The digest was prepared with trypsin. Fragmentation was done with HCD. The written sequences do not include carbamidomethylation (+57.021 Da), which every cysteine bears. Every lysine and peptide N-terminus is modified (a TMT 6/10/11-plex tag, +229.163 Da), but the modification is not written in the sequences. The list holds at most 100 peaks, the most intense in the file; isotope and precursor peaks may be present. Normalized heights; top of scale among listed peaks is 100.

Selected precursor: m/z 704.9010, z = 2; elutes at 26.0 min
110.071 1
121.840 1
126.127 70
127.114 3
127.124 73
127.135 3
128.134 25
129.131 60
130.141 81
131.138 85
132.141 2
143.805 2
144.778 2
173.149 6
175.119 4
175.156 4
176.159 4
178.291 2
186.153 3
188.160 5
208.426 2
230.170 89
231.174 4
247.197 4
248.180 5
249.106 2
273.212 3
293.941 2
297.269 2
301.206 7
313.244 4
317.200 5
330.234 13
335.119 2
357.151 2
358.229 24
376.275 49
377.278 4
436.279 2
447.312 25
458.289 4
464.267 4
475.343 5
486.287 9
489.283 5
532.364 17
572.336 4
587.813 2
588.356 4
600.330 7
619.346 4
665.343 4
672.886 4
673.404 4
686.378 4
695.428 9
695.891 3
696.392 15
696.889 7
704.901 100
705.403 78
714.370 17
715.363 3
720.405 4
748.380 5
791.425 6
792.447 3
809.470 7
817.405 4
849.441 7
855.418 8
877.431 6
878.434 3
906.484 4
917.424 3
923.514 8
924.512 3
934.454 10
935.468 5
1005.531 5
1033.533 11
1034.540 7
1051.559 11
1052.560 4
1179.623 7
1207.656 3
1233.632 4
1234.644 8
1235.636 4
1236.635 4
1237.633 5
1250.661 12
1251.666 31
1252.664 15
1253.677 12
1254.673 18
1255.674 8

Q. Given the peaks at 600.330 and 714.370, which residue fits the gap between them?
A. gap=114.040; residue=asparagine (N); residue mass=114.043

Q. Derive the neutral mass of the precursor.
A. In daltons, 1407.787, from (m/z − 1.00728) × 2.

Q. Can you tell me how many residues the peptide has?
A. Peptide length = 8 residues.

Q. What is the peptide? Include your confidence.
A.
1. QQNNYGVK (firm)

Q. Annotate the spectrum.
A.
  376.275 y1
  475.343 y2
  532.364 y3
  695.428 y4
  809.470 y5
  923.514 y6
  358.229 b1
  486.287 b2
  600.330 b3
  714.370 b4
  877.431 b5
  934.454 b6
  1033.533 b7
  792.447 y5-NH3
  906.484 y6-NH3
  917.424 b6-NH3
  330.234 a1
  458.289 a2
  572.336 a3
  686.378 a4
  849.441 a5
  1005.531 a7
  695.891 p-H2O++
  696.392 p-NH3++
  704.901 p++
  357.151 int QNN
  230.170 cleaved tag
  126.127 reporter ion
  127.124 reporter ion
  127.135 reporter ion
  128.134 reporter ion
  129.131 reporter ion
  130.141 reporter ion
  131.138 reporter ion
  132.141 reporter ion iso1
  231.174 cleaved tag iso1
  377.278 y1 iso1
  696.889 p-NH3++ iso1
  705.403 p++ iso1
  878.434 b5 iso1
  924.512 y6 iso1
  1034.540 b7 iso1

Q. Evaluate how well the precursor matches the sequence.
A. Referenced to the computed m/z of 704.9011, the error is -0.1 ppm.

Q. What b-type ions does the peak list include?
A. b1, b2, b3, b4, b5, b6 and b7.

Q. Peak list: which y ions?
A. y1, y2, y3, y4, y5 and y6.